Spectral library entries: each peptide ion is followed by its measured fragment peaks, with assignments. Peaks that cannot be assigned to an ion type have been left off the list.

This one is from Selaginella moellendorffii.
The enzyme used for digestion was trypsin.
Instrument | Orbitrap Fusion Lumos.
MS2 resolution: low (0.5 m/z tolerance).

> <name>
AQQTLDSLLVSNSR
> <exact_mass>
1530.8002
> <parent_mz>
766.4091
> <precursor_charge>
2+
| m/z | 相対強度 | 帰属 |
| :-: | :-: | :-: |
| 463.3 | 95 | y4 |
| 562.5 | 45 | y5 |
| 675.6 | 63 | y6 |
| 757.8 | 100 | prec-H2O++ |
| 857.8 | 26 | b8 |
| 875.7 | 33 | y8 |
| 952.8 | 31 | b9-H2O |
| 970.8 | 45 | b9 |
| 990.7 | 64 | y9 |
| 1051.9 | 31 | b10-H2O |
| 1052.9 | 26 | b10-H2O M+1 |
| 1069.8 | 65 | b10 |
| 1156.8 | 27 | b11 |
$$$$
Probability: 0.99

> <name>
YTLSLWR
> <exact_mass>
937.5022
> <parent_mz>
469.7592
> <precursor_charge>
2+
| m/z | 相対強度 | 帰属 |
| :-: | :-: | :-: |
| 237.2 | 13 | a2 |
| 265.2 | 31 | b2 |
| 360.2 | 21 | b3-H2O |
| 361.4 | 15 | y2 |
| 461.0 | 100 | prec-H2O++ |
| 560.5 | 6 | b5-H2O |
| 561.5 | 36 | y4 |
| 562.4 | 7 | y4 M+1 |
| 674.6 | 79 | y5 |
| 675.6 | 42 | y5 M+1 |
| 775.7 | 9 | y6 |
$$$$
Probability: 0.98